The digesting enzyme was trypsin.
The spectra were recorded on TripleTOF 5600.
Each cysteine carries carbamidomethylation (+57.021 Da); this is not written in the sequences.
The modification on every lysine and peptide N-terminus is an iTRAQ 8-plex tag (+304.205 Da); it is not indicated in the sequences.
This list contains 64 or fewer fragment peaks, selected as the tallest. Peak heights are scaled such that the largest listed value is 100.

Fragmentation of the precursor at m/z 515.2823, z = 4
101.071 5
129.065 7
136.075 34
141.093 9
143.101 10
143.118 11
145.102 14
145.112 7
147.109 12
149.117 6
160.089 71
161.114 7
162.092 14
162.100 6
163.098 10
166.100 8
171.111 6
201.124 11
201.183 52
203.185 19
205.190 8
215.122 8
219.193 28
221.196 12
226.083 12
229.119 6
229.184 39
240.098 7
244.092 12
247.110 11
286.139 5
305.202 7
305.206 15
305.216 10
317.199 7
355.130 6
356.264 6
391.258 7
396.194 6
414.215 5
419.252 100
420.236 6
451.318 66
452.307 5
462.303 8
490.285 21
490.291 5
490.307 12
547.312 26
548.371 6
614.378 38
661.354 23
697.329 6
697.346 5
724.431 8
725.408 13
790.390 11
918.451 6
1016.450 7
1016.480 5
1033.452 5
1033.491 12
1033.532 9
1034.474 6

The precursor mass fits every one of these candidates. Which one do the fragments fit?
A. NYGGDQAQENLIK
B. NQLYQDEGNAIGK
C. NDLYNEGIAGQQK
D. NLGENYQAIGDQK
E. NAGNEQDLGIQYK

NAGNEQDLGIQYK, listed as E.

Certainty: 99%
What each peak is: {"419.252": "b1", "451.318": "y1", "614.378": "y2", "136.075": "immonium Y", "547.312": "b3", "661.354": "b4", "725.408": "y3-NH3", "1033.491": "b7", "790.390": "b5", "724.431": "y3-H2O", "462.303": "a2", "1016.450": "b7-NH3", "391.258": "a1", "918.451": "b6", "286.139": "internal DLG", "490.291": "b2", "101.071": "immonium Q"}